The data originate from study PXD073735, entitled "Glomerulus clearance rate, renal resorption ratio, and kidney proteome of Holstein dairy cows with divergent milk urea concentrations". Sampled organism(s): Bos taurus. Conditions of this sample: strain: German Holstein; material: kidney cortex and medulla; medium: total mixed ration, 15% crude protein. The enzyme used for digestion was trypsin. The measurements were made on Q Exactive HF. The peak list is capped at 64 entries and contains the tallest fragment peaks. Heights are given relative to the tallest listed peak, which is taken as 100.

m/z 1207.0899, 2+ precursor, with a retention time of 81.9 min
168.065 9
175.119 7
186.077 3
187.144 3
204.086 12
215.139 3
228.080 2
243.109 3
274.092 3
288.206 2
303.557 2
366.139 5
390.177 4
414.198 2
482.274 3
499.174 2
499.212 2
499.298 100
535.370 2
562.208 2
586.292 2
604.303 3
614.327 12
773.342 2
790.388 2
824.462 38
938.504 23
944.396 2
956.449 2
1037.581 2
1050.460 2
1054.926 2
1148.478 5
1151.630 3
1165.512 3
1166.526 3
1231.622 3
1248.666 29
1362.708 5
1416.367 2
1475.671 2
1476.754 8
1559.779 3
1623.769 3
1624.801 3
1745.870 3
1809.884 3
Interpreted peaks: 175.119 = y1, 187.144 = a2, 215.139 = b2, 243.109 = NQ internal, 288.206 = y2, 390.177 = FNQ internal, 482.274 = y4-17, 499.298 = y4, 562.208 = WM[+15.9949]NN internal, 586.292 = b5-18, 604.303 = b5, 614.327 = y5, 790.388 = b6, 824.462 = y7, 938.504 = y8, 1037.581 = y9, 1148.478 = b9-17, 1151.630 = y10, 1165.512 = b9, 1248.666 = y11, 1362.708 = y12, 1475.671 = b12, 1476.754 = y13, 1623.769 = y14, 1745.870 = y15-64, 1809.884 = y15
Top candidate: TLFNQWM[+15.9949]NNPNVNPIDPNLR
Match probability: 99%
Formula: C106H161N31O32S
Mass error: +0.3 ppm
Residues the ladder does not order: T1-L2, F3-Q5, P14-I15, P17-N18